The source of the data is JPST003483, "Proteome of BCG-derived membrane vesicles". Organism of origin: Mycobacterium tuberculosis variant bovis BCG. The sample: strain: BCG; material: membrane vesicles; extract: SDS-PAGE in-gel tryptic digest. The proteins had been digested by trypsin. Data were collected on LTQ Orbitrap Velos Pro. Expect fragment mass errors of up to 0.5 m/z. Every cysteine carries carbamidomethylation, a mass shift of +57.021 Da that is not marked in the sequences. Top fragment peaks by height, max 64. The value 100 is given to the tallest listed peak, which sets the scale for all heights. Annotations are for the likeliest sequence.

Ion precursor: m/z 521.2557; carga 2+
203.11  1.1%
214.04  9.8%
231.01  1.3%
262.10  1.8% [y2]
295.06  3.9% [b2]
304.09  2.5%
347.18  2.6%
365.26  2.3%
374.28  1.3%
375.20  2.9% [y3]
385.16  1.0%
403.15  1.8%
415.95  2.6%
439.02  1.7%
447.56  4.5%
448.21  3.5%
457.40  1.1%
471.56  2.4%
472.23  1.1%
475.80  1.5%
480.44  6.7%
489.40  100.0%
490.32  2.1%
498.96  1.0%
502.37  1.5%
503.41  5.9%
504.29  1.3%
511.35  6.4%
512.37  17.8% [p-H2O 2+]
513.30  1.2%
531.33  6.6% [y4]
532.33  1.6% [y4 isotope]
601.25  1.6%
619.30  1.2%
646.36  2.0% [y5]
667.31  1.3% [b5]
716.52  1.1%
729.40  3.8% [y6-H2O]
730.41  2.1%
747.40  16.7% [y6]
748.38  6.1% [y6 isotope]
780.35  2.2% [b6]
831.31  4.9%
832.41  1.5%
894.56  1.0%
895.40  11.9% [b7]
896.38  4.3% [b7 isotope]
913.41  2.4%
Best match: FM[Oxidation]TDRLDK - 0.99
Calculated monoisotopic mass: 1040.4961 Da
Precursor error: +0.7 ppm
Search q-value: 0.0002
Neutral mass: 1040.497 Da
Stretches of unproven order: F1-M2